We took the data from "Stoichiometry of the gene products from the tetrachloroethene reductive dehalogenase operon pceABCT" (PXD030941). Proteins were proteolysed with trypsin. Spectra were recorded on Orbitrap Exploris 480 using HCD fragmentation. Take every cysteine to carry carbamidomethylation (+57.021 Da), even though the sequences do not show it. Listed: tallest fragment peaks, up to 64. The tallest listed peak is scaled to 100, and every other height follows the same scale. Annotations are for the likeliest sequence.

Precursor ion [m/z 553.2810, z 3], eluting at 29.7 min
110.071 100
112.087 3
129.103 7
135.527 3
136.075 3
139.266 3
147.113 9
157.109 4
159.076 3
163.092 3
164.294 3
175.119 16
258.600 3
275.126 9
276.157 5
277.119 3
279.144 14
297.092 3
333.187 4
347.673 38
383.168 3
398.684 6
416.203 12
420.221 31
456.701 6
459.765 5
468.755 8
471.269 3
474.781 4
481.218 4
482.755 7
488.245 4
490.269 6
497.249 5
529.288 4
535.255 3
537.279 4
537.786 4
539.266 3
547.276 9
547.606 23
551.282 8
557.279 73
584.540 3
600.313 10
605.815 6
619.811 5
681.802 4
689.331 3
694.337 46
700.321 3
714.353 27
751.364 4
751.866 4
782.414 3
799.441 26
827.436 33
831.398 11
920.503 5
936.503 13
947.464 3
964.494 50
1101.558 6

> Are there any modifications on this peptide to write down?
No reportable modification.

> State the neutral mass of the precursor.
1656.821 Da, which is the difference m/z − 1.00728 multiplied by 3.

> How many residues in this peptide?
The peptide is 14 residues long.

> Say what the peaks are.
y1 +R: 175.119
y3 +SA: 333.187
y4 +S: 420.221
y5 +H: 557.279
y5²⁺: 279.144
y6 +H: 694.337
y6²⁺: 347.673
y7 +H: 831.398
y7²⁺: 416.203
y13²⁺: 751.364
b4: 471.269
b5 +E: 600.313
b6 +N: 714.353
b7 +L: 827.436
b8 +H: 964.494
b8²⁺: 482.755
b9 +H: 1101.558
b9²⁺: 551.282
b10²⁺ +H: 619.811
y1-H2O: 157.109
y5-H2O: 539.266
b8-NH3: 947.464
a7: 799.441
a8: 936.503
prec-H2O³⁺: 547.276
prec-NH3³⁺: 547.606
internal SA: 159.076
internal HH: 275.126
internal HSSA: 383.168
Imm-H: 110.071
Imm-R-NH3: 112.087
y13²⁺ M+1: 751.866

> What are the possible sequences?
1. RNLSENLHHHSSAR (prob. 99%)

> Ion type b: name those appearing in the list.
b4, b5, b6, b7, b8, b9 and b10.

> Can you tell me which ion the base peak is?
The ion Imm-H gives the peak at m/z 110.071; it corresponds to the immonium ion of histidine.